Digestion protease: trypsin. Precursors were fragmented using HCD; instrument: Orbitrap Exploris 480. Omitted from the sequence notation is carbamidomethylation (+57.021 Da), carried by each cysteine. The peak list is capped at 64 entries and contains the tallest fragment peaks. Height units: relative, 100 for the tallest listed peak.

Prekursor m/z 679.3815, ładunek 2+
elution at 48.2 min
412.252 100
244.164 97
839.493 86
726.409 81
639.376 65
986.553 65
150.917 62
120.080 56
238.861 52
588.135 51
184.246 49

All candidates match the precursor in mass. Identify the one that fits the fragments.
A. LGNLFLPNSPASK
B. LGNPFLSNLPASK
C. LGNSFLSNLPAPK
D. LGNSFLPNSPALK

Option C. Matching b and y ions: 0 for A, 0 for B, 6 for C and 3 for D.

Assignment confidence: 90%
Interpreted peaks: immonium F (120.080), y_2 (244.164), y_4 (412.252), y_6 (639.376), y_7 (726.409), y_8 (839.493), y_9 (986.553)